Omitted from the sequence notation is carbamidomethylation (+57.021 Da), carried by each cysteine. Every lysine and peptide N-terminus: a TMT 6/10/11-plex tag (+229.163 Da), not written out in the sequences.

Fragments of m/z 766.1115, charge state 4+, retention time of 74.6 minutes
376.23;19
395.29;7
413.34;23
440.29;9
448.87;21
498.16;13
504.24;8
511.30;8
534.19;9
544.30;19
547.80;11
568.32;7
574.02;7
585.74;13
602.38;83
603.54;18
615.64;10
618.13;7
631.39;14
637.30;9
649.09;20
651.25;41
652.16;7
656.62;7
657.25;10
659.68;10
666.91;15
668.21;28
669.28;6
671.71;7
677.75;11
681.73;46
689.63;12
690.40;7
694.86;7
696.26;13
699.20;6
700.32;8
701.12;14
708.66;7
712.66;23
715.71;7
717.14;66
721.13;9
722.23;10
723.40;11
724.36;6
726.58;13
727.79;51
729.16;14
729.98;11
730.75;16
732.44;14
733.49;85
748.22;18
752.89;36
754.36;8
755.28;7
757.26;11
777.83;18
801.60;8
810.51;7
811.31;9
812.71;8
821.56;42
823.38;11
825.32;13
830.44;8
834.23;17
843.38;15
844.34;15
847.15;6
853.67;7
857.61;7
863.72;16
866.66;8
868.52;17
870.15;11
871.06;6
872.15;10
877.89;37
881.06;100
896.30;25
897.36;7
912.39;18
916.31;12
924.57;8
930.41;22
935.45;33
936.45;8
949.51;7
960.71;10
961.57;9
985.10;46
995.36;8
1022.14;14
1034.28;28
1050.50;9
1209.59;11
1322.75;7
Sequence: PLAGQEAVVDLHADDSRIS[+79.9663]EDETER (0.80); or PLAGQEAVVDLHADDS[+79.9663]RISEDETER (0.10)
Positional isomers that this scan does not fully resolve.
Source protein: Apoptotic chromatin condensation inducer in the nucleus (ACIN1, Q9UKV3)
Organism: Homo sapiens
Neutral mass: 3060.417 Da
Peak assignments under the best match:
534.19: y4
649.09: y5
651.25: y10 2+
708.66: y11 2+
801.60: y13 2+
870.15: y14 2+
440.29: b2
568.32: b4
696.26: b5
825.32: b6
896.30: b7
995.36: b8
1209.59: b10
1322.75: b11
823.38: b14 2+
881.06: b15 2+
924.57: b16 2+
847.15: y7-H3PO4
602.38: y10-H3PO4 2+
717.14: y12-H3PO4 2+
752.89: y13-H3PO4 2+
821.56: y14-H3PO4 2+
877.89: y15-H3PO4 2+
935.45: y16-H3PO4 2+
985.10: y17-H3PO4 2+
511.30: b3 or y12 3+
1034.28: y17 2+ or y18-H3PO4 2+
897.36: b7 13C

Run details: Taxon: Homo sapiens. The sample: strain: HEK293T; material: cells; extract: phosphopeptide enrichment (Fe-NTA); fraction: 2. The digesting enzyme was trypsin. The instrument was Orbitrap Fusion Lumos, and the fragmentation method was CID. Low-resolution MS/MS; allow 0.5 m/z on fragment masses.